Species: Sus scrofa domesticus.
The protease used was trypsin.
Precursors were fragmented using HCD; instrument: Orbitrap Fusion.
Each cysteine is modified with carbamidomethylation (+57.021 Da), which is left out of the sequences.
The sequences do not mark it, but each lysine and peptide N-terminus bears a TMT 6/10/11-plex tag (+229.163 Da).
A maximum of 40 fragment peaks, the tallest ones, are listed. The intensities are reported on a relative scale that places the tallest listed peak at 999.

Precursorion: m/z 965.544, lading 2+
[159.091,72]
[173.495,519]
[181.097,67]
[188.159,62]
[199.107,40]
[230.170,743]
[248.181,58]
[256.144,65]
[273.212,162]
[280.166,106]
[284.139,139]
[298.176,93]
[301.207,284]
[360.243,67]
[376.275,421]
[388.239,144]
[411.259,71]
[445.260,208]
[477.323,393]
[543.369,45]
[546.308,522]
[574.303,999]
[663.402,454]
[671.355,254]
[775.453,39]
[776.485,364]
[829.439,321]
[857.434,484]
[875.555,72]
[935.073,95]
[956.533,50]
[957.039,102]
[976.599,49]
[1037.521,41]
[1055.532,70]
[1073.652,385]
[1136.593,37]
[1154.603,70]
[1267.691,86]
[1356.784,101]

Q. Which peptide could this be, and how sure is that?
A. ASGEPWPTVLWTK
Estimated probability: 0.99

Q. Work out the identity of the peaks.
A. 159.091 [immonium W] | 181.097 [int PT-H2O] | 199.107 [int PT] | 230.170 [cleaved tag] | 256.144 [int PW-CO] | 273.212 [a_1] | 280.166 [int PTV-H2O] | 284.139 [int PW] | 298.176 [int PTV] | 301.207 [b_1] | 360.243 [a_2] | 376.275 [y_1] | 388.239 [b_2] | 411.259 [int PTVL] | 445.260 [b_3] | 477.323 [y_2] | 546.308 [a_4] | 574.303 [b_4] | 663.402 [y_3] | 671.355 [b_5] | 776.485 [y_4] | 829.439 [a_6] | 857.434 [b_6] | 875.555 [y_5] | 956.533 [parent-H2O 2+] | 957.039 [parent-NH3 2+] | 976.599 [y_6] | 1037.521 [b_8-H2O] | 1055.532 [b_8] | 1073.652 [y_7] | 1136.593 [b_9-H2O] | 1154.603 [b_9] | 1267.691 [b_10] | 1356.784 [y_9]

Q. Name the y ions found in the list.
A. y1, y2, y3, y4, y5, y6, y7 and y9.

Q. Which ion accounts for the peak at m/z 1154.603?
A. At m/z 1154.603: b_9, corresponding to the first 9 residues (ASGEPWPTV), charge 1+.

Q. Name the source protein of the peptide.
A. Titin (A0A480SN35), residues 27665 to 27677; the same sequence is also encoded elsewhere (other genes: 18).